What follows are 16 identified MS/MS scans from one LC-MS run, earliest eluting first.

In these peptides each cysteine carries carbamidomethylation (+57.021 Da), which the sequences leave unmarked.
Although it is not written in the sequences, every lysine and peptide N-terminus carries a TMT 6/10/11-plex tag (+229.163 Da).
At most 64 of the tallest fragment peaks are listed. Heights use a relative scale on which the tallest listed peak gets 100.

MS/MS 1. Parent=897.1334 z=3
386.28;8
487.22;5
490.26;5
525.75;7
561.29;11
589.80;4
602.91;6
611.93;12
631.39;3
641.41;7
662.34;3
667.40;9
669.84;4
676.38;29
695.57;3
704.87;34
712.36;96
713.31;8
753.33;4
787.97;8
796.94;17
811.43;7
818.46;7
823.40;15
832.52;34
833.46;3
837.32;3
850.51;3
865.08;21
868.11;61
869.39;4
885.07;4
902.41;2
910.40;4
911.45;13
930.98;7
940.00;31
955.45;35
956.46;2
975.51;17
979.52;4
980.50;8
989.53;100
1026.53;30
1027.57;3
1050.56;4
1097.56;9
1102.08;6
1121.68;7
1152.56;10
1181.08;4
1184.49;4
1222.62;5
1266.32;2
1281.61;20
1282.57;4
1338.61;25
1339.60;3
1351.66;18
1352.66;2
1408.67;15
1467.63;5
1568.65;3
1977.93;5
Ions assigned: y5 487.22, y7 +PQ 712.36, y8 +V 811.43, y10 +SG 955.45, y11 +A 1026.53, y12 +A 1097.56, y13 +S 1184.49, y14 +P 1281.61, y14++ 641.41, y15 +G 1338.61, y15++ 669.84, y16 +E 1467.63, y17 +T 1568.65, b6 850.51, b7 +E 979.52, b7++ 490.26, b8 +A 1050.56, b8++ 525.75, b9 +A 1121.68, b9++ 561.29, b10 +T 1222.62, b10++ 611.93, b11 +E 1351.66, b11++ 676.38, b12 +G 1408.67, b12++ 704.87, b13++ +P 753.33, b14++ +S 796.94, b15++ +A 832.52, b16++ +A 868.11, b18++ +SG 940.00, b19 +V 1977.93, b19++ 989.53, b21++ +PQ 1102.08, b23++ +TG 1181.08, y21-H2O++ 975.51, b11-H2O++ 667.40, b14-H2O++ 787.97, b15-H2O++ 823.40, b17-H2O++ 902.41, b18-H2O++ 930.98, b19-H2O++ 980.50, b1 or y4 386.28, b17++ or y20-H2O++ 911.45, y25++ or b22++ 1152.56, y7 M+1 713.31, y10 M+1 956.46, y11 M+1 1027.57, y14 M+1 1282.57, y15 M+1 1339.60, b11 M+1 1352.66
Proposed peptide: RPAPAQEAATEGPSAASGVPQTGPGR
ID confidence: 0.99
Other candidates: nothing close

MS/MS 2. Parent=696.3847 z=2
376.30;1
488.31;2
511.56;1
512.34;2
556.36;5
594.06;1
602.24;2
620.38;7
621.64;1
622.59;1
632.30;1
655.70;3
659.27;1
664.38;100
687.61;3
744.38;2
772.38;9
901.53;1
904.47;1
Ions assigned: y1 +K 376.30, y3 +PM[Oxidation] 620.38, b3 +EEN 602.24, b4 +G 659.27, b5 +I 772.38, a5 744.38
Proposed peptide: EENGIPM[Oxidation]K
ID confidence: 0.90
Other candidates: nothing close

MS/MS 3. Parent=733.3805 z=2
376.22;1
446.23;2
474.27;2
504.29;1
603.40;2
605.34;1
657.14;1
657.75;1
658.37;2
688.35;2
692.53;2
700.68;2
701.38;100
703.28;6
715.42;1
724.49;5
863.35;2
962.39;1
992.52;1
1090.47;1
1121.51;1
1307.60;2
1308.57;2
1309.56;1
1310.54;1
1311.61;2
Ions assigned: y1 +K 376.22, y2 +Q 504.29, y3 +V 603.40, b5 863.35, b6 +V 962.39, b7 +Q 1090.47, prec-H2O++ 724.49
Proposed peptide: DEMEEVQK
ID confidence: 0.85
Other candidates: other (confidence 0.15)

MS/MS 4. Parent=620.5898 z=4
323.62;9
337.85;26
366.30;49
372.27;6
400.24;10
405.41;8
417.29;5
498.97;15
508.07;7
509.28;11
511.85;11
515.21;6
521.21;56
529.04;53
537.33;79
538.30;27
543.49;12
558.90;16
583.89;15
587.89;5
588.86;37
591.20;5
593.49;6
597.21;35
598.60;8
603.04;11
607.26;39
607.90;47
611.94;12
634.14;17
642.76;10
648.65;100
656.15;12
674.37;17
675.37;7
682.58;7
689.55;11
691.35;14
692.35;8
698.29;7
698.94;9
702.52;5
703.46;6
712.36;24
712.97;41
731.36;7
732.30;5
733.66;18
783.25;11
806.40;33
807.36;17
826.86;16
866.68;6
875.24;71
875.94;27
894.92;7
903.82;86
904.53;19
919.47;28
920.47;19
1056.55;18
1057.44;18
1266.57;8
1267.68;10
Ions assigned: y6 691.35, y7 +D 806.40, y8 +L 919.47, y9 +H 1056.55, y9++ 529.04, y11 +PI 1266.57, y11++ 634.14, y13++ +AQ 733.66, y14++ +V 783.25, y15++ +S 826.86, y16++ +P 875.24, y16+++ 583.89, y17++ +G 903.82, y17+++ 603.04, y18+++ +H 648.65, b2 +GI 400.24, b3 +H 537.33, b4 +H 674.37, b4++ 337.85, b5 +G 731.36, b5++ 366.30, b8++ +PSV 508.07, b9++ +A 543.49, b10++ +Q 607.26, b10+++ 405.41, b11++ +P 656.15, b12++ +I 712.36, b13+++ +H 521.21, b14+++ +L 558.90, b15+++ +D 597.21, a2 372.27, a3 509.28, b3 M+1 538.30, b4 M+1 675.37, y6 M+1 692.35, y7 M+1 807.36, y8 M+1 920.47
Proposed peptide: GIHHGPSVAQPIHLDSTQLSR
ID confidence: 0.99
Other candidates: nothing close

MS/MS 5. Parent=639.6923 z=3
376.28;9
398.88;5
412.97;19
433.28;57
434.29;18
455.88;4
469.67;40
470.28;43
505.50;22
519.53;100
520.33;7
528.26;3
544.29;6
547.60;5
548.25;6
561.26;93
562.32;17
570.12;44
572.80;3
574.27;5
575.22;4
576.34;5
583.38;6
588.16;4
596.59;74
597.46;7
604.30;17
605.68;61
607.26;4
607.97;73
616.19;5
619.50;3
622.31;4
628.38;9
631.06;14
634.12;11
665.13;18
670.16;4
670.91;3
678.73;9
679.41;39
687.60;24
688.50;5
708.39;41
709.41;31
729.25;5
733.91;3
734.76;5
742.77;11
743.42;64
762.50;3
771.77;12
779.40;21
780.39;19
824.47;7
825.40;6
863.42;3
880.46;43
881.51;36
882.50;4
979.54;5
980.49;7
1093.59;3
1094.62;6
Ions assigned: y1 +K 376.28, y2 +G 433.28, y3 +Q 561.26, y4 +F 708.39, y5 +A 779.40, y6 +T 880.46, y7 +V 979.54, y8 +N 1093.59, b3 +SEQ 574.27, b5 +LH 824.47, b5++ 412.97, b6++ +N 469.67, b7++ +V 519.53, b8++ +T 570.12, b9++ +A 605.68, b10++ +F 678.73, b11++ +Q 742.77, b12++ +G 771.77, y3-NH3 544.29, y6-NH3 863.42, y2 M+1 434.29, y3 M+1 562.32
Proposed peptide: SEQLHNVTAFQGK
ID confidence: 0.99
Other candidates: nothing close

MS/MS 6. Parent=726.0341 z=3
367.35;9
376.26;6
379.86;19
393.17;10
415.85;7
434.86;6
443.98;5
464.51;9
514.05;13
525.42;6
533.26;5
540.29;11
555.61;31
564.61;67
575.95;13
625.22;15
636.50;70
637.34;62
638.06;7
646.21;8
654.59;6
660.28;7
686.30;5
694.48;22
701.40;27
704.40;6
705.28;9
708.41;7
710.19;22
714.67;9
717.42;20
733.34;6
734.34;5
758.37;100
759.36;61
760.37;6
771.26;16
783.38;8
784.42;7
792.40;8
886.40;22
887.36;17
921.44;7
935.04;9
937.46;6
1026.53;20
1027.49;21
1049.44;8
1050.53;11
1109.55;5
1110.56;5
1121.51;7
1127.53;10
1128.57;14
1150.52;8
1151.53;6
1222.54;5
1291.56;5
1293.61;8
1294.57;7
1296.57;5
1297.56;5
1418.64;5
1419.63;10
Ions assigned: y4 533.26, y6 +PQ 758.37, y6++ 379.86, y7 +Q 886.40, y8 +Y 1049.44, y8++ 525.42, y9 +T 1150.52, y9++ 575.95, y10++ +V 625.22, y13++ +PPP 771.26, b1 +Y 393.17, b4 +DQP 733.34, b4++ 367.35, b7 +PPV 1026.53, b8 +T 1127.53, b8++ 564.61, b9++ +Y 646.21, b10 +Q 1418.64, b10++ 710.19, b8-H2O 1109.55, b8-NH3 1110.56, b8-H2O++ 555.61, a4 705.28, y6 M+1 759.36, y9 M+1 1151.53
Proposed peptide: YDQPPPVTYQPQQTER
ID confidence: 0.99
Other candidates: nothing close

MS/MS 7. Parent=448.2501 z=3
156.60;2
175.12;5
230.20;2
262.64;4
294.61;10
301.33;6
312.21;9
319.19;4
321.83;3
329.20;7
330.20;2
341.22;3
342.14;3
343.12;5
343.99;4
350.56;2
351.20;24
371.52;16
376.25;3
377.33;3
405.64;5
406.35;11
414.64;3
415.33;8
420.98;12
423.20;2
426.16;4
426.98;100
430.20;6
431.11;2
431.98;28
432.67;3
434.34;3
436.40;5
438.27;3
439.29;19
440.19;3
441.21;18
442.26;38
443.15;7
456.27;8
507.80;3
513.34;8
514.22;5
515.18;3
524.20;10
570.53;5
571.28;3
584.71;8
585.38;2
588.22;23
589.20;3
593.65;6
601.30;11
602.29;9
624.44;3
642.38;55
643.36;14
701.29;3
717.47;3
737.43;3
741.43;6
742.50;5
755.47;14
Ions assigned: y1 +R 175.12, y2 +H 312.21, y3 +E 441.21, y4 +M[Oxidation] 588.22, y4++ 294.61, y5 +I 701.29, y5++ 351.20, b2 +LL 456.27, b3 +G 513.34, b4 +E 642.38, b5 +I 755.47, y3-H2O 423.20, b2-H2O 438.27, b5-H2O 737.43, prec-H2O+++ 442.26, y4 M+1 589.20, b4 M+1 643.36
Proposed peptide: LLGEIM[Oxidation]EHR
ID confidence: 0.99
Other candidates: nothing close

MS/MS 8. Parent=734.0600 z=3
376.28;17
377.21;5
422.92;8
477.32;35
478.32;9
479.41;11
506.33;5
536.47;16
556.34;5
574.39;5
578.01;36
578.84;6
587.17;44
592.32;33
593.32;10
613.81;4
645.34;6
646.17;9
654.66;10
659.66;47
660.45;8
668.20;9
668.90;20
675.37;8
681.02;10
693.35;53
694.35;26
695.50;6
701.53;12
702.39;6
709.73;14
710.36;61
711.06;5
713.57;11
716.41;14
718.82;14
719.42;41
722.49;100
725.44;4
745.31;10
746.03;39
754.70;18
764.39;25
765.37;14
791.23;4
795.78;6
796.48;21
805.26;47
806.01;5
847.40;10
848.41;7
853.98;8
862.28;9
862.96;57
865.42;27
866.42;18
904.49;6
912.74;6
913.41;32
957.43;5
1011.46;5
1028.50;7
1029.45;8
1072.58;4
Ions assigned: y1 +K 376.28, y2 +T 477.32, y3 +D 592.32, y4 +T 693.35, y5 +A 764.39, y6 +T 865.42, y7 +Y 1028.50, b6 957.43, b6++ 479.41, b7++ +N 536.47, b8++ +T 587.17, b9++ +Y 668.20, b10++ +T 718.82, b11++ +A 754.70, b12++ +T 805.26, b13++ +D 862.28, b14++ +T 913.41, y3-H2O 574.39, y4-H2O 675.37, y6-H2O 847.40, y7-NH3 1011.46, y8-H2O++ 556.34, b8-H2O++ 578.01, b11-H2O++ 745.31, y1 M+1 377.21, y2 M+1 478.32, y3 M+1 593.32, y4 M+1 694.35, y5 M+1 765.37, y6 M+1 866.42
Proposed peptide: HYTVNLNTYTATDTK
ID confidence: 0.99
Other candidates: nothing close

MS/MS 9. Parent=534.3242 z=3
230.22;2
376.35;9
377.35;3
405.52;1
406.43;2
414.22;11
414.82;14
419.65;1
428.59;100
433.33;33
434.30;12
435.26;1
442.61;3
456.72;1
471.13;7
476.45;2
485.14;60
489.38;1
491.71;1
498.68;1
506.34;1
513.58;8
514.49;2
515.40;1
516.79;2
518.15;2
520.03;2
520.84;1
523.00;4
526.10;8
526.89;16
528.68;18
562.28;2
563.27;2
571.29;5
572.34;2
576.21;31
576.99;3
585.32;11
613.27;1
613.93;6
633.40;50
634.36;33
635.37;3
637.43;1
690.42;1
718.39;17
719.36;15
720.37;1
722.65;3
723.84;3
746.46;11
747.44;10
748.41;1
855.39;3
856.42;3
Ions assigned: y1 +K 376.35, y2 +G 433.33, y4 +TV 633.40, y5 +I 746.46, b4 571.29, b5 +F 718.39, b6 +H 855.39, b6++ 428.59, b7++ +I 485.14, b9++ +TV 585.32, prec-H2O+++ 528.68, y1 M+1 377.35, y2 M+1 434.30, b4 M+1 572.34
Proposed peptide: VAGNFHITVGK
ID confidence: 0.98
Other candidates: nothing close

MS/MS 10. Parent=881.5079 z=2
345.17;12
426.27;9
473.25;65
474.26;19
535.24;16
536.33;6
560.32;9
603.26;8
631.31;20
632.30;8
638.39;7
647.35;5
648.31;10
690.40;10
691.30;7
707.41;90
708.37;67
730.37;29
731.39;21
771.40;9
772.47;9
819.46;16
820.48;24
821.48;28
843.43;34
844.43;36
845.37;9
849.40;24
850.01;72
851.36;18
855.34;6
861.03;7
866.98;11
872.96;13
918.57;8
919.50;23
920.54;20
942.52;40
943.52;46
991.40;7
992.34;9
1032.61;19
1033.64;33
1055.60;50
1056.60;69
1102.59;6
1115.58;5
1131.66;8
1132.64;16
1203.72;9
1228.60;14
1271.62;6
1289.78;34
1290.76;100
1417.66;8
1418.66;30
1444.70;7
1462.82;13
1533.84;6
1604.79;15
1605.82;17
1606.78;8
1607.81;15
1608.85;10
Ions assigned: y4 426.27, y7 +PPS 707.41, y8 +L 820.48, y9 +V 919.50, y10 +L 1032.61, y11 +V 1131.66, y13 +SA 1289.78, b3 +AGD 473.25, b4 +S 560.32, b5 +A 631.31, b6 +V 730.37, b7 +L 843.43, b8 +V 942.52, b9 +L 1055.60, y7-NH3 690.40, y13-H2O 1271.62, y15-NH3 1444.70, a5 603.26, a14 1462.82, b3 M+1 474.26, b5 M+1 632.30
Proposed peptide: AGDSAVLVLPPSPGPR
ID confidence: 0.99
Other candidates: nothing close

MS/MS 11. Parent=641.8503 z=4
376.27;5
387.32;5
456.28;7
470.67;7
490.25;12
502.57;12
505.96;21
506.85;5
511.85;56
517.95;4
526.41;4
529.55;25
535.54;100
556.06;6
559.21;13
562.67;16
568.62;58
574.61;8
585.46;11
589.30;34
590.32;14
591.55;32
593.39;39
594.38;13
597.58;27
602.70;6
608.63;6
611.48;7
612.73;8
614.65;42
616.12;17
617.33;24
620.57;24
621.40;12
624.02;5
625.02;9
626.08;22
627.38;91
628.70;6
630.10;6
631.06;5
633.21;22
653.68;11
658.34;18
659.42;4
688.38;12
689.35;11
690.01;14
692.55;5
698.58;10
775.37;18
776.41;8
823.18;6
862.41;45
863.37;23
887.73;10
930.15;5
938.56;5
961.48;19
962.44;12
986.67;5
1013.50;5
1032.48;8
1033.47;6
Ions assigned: y3 +NSR 376.27, y4 +N 490.25, y5 +V 589.30, y6 +V 688.38, y7 +S 775.37, y8 +S 862.41, y9 +V 961.48, y10 +A 1032.48, y11++ +H 585.46, y16++ 887.73, y18++ +PT 986.67, b2 +LI 456.28, b3 +H 593.39, b7++ 517.95, b9++ +IT 625.02, b10++ +F 698.58, b11+++ +H 511.85, b12+++ +A 535.54, b13+++ +V 568.62, b14+++ +S 597.58, y5 M+1 590.32, b3 M+1 594.38, y7 M+1 776.41, y8 M+1 863.37, y9 M+1 962.44, y10 M+1 1033.47
Proposed peptide: LIHPTENITFHAVSSVVNNSR
ID confidence: 0.99
Other candidates: nothing close

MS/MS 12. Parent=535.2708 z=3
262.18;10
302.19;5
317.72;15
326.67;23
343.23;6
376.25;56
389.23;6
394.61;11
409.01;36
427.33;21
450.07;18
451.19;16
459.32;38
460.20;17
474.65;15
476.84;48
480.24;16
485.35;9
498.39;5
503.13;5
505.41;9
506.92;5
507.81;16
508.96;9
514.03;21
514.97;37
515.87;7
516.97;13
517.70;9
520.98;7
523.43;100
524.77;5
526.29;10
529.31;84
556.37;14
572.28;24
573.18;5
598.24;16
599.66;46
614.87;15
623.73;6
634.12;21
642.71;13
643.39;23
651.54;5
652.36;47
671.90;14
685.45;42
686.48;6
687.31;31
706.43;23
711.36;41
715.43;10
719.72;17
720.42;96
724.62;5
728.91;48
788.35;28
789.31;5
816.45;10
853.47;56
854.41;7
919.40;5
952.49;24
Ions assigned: y2 +SR 262.18, y4 +YF 572.28, y5 +D 687.31, y6 +T 788.35, y6++ 394.61, y7 +M 919.40, y8++ +E 524.77, y11++ +LAA 652.36, b3 +ALA 485.35, b4 +A 556.37, b5 +E 685.45, b5++ 343.23, b6 +M 816.45, b6++ 409.01, b7++ +T 459.32, b8++ +D 516.97, b9++ +Y 598.24, b10++ +F 671.90, b11++ +S 715.43, b8-H2O++ 507.81, b11-H2O++ 706.43, prec-H2O+++ 529.31, y4 M+1 573.18, b5 M+1 686.48, y6 M+1 789.31
Proposed peptide: ALAAEMTDYFSR
ID confidence: 0.99
Other candidates: nothing close

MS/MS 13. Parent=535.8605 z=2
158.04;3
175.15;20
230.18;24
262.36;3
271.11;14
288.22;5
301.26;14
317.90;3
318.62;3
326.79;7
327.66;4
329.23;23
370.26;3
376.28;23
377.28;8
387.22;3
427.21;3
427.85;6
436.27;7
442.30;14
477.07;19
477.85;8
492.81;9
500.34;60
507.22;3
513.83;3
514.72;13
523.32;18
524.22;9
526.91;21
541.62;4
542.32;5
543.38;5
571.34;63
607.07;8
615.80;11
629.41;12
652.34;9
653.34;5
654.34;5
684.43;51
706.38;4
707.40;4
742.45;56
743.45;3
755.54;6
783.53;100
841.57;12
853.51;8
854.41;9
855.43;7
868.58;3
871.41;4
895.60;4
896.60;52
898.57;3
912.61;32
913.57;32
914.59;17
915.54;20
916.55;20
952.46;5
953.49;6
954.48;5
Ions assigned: y1 +R 175.15, y2 +L 288.22, y3 +V 387.22, y4 +L 500.34, y5 +E 629.41, y6 +L 742.45, b1 +V 329.23, b2 +L 442.30, b3 +E 571.34, b4 +L 684.43, b5 +V 783.53, b6 +L 896.60, y1-NH3 158.04, y2-NH3 271.11, y3-NH3 370.26, a1 301.26, a3 543.38, a5 755.54, a6 868.58, prec-H2O++ 526.91, y6 M+1 743.45
Proposed peptide: VLELVLR
ID confidence: 0.99
Other candidates: nothing close

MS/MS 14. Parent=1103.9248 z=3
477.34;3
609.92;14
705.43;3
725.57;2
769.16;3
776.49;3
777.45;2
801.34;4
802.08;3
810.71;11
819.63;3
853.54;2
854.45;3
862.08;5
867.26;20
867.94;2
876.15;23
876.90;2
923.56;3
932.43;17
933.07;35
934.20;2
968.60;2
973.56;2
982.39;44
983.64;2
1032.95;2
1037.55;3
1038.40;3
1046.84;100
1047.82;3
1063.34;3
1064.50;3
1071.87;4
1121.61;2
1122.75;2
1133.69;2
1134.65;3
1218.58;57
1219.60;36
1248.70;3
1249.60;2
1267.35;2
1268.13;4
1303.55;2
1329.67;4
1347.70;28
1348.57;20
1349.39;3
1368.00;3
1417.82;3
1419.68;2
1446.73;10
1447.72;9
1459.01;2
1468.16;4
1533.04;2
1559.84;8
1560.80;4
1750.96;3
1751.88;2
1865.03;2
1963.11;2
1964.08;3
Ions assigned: y2 +TK 477.34, y4 +EV 705.43, y5 +A 776.49, y7 +CQ 1064.50, y8 +G 1121.61, y9 +P 1218.58, y9++ 609.92, y10 +E 1347.70, y11 +V 1446.73, y12 +L 1559.84, b8 1133.69, b9 +D 1248.70, b11++ +SN 725.57, b13++ +ST 819.63, b14 +I 1750.96, b14++ 876.15, b15++ +L 932.43, b16 +V 1963.11, b16++ 982.39, b17++ +E 1046.84, b21++ 1268.13, b15-H2O++ 923.56, b17-H2O++ 1037.55, b13-H2O++ or b13-NH3++ 810.71, b14-H2O++ or b14-NH3++ 867.26, y5 M+1 777.45, y9 M+1 1219.60, b9 M+1 1249.60, y10 M+1 1348.57, y11 M+1 1447.72, y12 M+1 1560.80, b14 M+1 1751.88
Proposed peptide: LHGPCLIIDSNSTILVEPGCQAEVTK
ID confidence: 0.99
Other candidates: nothing close

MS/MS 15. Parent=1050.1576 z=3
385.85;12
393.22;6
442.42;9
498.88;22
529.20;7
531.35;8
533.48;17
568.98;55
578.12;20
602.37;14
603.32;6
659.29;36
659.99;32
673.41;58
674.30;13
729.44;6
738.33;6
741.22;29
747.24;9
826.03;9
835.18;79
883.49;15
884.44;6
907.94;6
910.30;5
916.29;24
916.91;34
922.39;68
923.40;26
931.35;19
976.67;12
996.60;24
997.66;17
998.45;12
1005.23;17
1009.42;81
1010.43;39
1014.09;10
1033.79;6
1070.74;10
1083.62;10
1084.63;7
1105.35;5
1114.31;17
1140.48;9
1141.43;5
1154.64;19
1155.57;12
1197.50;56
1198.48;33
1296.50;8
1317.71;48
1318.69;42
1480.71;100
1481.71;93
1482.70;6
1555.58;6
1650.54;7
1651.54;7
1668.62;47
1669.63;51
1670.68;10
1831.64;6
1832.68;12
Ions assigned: y6 738.33, y8 +PS 922.39, y9 +S 1009.42, y10 +M 1140.48, y11 +G 1197.50, y12 +V 1296.50, y15 +PDC 1668.62, y15++ 835.18, y16 +Y 1831.64, y16++ 916.29, y18++ +AY 1033.79, b3 +DSV 531.35, b4 +A 602.37, b5 +A 673.41, b6++ +P 385.85, b7 +L 883.49, b7++ 442.42, b8 +L 996.60, b8++ 498.88, b9 +S 1083.62, b10 +A 1154.64, b11 +Y 1317.71, b12 +Y 1480.71, b16++ 976.67, b17++ +G 1005.23, b18++ +M 1070.74, b19++ +S 1114.31, y15-H2O++ 826.03, y5 or b10++ 578.12, b4 M+1 603.32, b5 M+1 674.30, b7 M+1 884.44, y8 M+1 923.40, b8 M+1 997.66, y9 M+1 1010.43, b9 M+1 1084.63, y10 M+1 1141.43, b10 M+1 1155.57, y11 M+1 1198.48, b11 M+1 1318.69, b12 M+1 1481.71, y15 M+1 1669.63
Proposed peptide: DSVAAPLLSAYYPDCVGMSPSCTSTNR
ID confidence: 0.99
Other candidates: nothing close

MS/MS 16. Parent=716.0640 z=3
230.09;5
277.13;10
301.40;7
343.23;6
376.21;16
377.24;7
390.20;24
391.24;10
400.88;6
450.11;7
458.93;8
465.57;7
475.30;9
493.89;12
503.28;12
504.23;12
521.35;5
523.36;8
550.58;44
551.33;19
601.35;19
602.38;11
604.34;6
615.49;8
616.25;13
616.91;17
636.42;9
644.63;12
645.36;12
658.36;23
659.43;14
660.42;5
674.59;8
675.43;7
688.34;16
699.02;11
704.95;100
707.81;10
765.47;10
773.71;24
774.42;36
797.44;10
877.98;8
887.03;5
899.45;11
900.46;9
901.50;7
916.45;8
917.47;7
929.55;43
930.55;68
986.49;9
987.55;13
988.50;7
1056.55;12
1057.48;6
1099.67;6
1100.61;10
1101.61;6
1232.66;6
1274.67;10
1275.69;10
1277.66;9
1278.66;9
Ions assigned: y1 +K 376.21, y2 +Q 504.23, y3 +P 601.35, y3++ 301.40, y4 +G 658.36, y7 +GSN 916.45, y7++ 458.93, b1 +L 343.23, b8 986.49, b8++ 493.89, b9 +L 1099.67, b9++ 550.58, b10++ +M 616.25, b11++ +G 644.63, b12++ +S 688.34, b14++ +NG 773.71, y7-NH3 899.45, b3-H2O 521.35
Proposed peptide: LPVGGFADLMGSNGPQK
ID confidence: 0.90
Other candidates: nothing close

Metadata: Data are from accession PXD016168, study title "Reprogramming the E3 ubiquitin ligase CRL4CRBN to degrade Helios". Sample species: Homo sapiens. Sample conditions: run type: fraction series; strain: Jurkat; material: cells; health: T-cell acute lymphoblastic leukemia cell line; time: 4 hours; tmt channels: vehicle (DMSO) x3, ALV1 1 µM, ALV2 1 µM; fraction: 5. The protease used was trypsin. The mass spectrometer used was Orbitrap Fusion Lumos, with CID as the fragmentation method. Fragment m/z values are accurate only to about 0.5.